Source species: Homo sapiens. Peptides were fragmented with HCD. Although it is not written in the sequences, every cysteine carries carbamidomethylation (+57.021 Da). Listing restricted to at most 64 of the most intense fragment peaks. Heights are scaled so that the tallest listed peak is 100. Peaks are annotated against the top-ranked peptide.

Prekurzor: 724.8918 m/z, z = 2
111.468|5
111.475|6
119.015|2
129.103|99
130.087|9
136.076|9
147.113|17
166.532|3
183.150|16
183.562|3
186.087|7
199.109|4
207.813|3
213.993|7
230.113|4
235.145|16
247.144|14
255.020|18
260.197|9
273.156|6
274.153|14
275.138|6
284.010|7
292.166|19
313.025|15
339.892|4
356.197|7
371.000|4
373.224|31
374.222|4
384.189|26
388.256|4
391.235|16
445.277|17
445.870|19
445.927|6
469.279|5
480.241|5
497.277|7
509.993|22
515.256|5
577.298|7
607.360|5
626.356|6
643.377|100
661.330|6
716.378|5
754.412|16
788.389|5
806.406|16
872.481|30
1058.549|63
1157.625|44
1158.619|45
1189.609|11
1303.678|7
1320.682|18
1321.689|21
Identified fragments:
147.113: y(1)
260.197: y(2)
388.256: y(3)
445.277: y(4)
643.377: y(6)
872.481: y(8)
1058.549: y(10)
1157.625: y(11)
1320.682: y(12)
292.166: b(2)
391.235: b(3)
577.298: b(5)
806.406: b(7)
129.103: y(1)-18
130.087: y(1)-17
626.356: y(6)-17
754.412: y(7)-17
274.153: b(2)-18
275.138: b(2)-17
373.224: b(3)-18
788.389: b(7)-18
716.378: p-17^2+
186.087: int GQ
199.109: int PT
230.113: int TQ
384.189: int QPTG
136.076: Y immonium
1158.619: y(11) M+1
1321.689: y(12) M+1
Peptide: KYVGETQPTGQIK
Conf.: 99%
Other candidates: none found
Molecular formula: C64H105N17O21
Calculated mass: 1447.7671 Da
Mass error: +1.3 ppm
Matched intensity: 73%
Backbone bonds with an ion: 9 of 12
From protein: Deoxynucleoside triphosphate triphosphohydrolase SAMHD1 (SAMHD1, Q9Y3Z3)
Protein positions: 455-467
Species: Homo sapiens
Residues the ladder does not order: G4-E5, T6-Q7, P8-T9